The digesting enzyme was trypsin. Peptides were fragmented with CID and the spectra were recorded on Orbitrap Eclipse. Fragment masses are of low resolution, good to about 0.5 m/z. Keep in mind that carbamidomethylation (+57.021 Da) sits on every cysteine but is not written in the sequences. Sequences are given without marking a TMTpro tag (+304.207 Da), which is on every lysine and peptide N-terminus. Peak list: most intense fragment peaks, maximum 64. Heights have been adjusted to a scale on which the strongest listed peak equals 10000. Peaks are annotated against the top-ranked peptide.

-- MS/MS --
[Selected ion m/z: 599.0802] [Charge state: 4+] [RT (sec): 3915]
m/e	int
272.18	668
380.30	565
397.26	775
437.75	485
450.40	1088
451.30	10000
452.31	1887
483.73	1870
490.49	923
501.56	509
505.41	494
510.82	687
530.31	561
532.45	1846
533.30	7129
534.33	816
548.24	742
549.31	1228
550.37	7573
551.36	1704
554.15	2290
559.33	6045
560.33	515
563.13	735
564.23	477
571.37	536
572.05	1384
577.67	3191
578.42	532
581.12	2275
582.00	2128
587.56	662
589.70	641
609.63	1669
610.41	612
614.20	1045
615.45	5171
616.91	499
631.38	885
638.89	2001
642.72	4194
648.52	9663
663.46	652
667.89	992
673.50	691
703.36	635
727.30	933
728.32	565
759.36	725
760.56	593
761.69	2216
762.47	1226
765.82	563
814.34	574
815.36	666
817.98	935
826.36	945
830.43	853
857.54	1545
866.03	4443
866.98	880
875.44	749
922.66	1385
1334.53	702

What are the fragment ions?
- y1, 451.30
- y2, 550.37
- y3, 663.46
- y7 2+, 530.31
- y9 2+, 638.89
- y10 2+, 703.36
- y12 2+, 817.98
- b3, 631.38
- b4, 759.36
- b7 2+, 559.33
- b9, 1334.53
- b9 2+, 667.89
- b11 2+, 765.82
- b12 2+, 830.43
- b13 2+, 866.03
- y2-NH3, 533.30
- b2 or y2-H2O, 532.45
- b14 2+ or y14-H2O 2+, 922.66
- y1 13C, 452.31
- y2-NH3 13C, 534.33
- y2 13C, 551.36

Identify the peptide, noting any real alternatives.
VQVQDNEGCPVEALVK
Estimated confidence: high, 99%
Other possibilities: -

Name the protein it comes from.
Filamin-A (FLNA, P21333), residues 709 to 724.

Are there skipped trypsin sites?
No, none.

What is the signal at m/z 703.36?
It is y10 2+ at m/z 703.36: the last 10 residues (EGCPVEALVK), charge 2+.

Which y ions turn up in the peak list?
y1, y2, y3, y7, y9, y10 and y12.